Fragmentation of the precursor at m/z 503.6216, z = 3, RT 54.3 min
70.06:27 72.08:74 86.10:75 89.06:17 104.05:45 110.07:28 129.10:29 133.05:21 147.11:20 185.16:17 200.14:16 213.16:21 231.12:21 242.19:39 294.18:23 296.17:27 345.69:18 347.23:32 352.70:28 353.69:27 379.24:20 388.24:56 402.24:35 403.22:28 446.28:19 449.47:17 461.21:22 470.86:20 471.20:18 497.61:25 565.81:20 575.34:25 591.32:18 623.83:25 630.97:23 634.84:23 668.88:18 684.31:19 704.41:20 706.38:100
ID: LKHPDLVMDLTVK 99%
Modifications: none | Calculated monoisotopic mass: 1507.8432 Da | Precursor error: -0.2 ppm | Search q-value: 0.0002 | Protein match: C2H2-type domain-containing protein (L484_022506, W9QUS4) | Position in protein: 534-546 | Measured neutral mass: 1507.843 Da | Stretches of unproven order: L1-K2, P4-D5, D9-L10, T11-V12
Marked peaks: 70.06 = immonium P, 72.08 = immonium V, 86.10 = immonium L/I, 104.05 = immonium M, 110.07 = immonium H, 129.10 = y1-18, 147.11 = y1, 242.19 = b2, 296.17 = b5^2+, 347.23 = y3, 353.69 = y6^2+, 379.24 = b3, 402.24 = b7^2+, 497.61 = parent-18^3+, 565.81 = y10^2+, 575.34 = y5, 591.32 = b5, 623.83 = b11-17^2+, 704.41 = b6, 706.38 = y6

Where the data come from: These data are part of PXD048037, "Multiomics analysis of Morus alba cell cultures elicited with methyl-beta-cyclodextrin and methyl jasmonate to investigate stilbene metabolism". Sample species: Morus alba. Recorded for this sample: material: suspension culture cells; extract: total protein, phenol extraction, tryptic digest. Proteins were cut into peptides with trypsin. Which instrument and fragmentation? 6550 iFunnel Q-TOF LC/MS and CID.